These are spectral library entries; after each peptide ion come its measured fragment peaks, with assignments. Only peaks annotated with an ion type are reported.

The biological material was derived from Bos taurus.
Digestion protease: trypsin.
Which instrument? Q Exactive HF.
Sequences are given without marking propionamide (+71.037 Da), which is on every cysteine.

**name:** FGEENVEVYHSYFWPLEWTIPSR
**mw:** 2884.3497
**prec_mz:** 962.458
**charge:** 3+
# m/z  RA  Annotation
205.097  14  b2
211.144  11  int(PL)
259.092  4  int(EE)
301.129  3  int(YH)
316.113  5  int(GEE)
334.140  9  b3
340.187  14  int(PLE)
342.176  6  y3-NH3
359.204  35  y3
463.182  6  b4
472.287  13  y4
526.266  4  int(WPLE)
549.801  14  y9^2
560.197  5  b5-NH3
573.336  24  y5
577.220  3  b5
642.840  5  y10^2
659.270  4  b6-NH3
676.290  5  b6
759.414  41  y6
870.444  3  y7-H2O
888.457  35  y7
1001.542  18  y8
1098.593  100  y9
1105.545  4  y17^2
1204.533  4  b10
1284.673  17  y10
1291.556  3  b11
1431.741  10  y11
1436.609  4  b12-H2O
1437.608  5  b12-NH3
1454.622  7  b12
1594.811  6  y12
1601.693  15  b13
1681.840  9  y13
1787.784  9  b14
END
ID confidence: 99%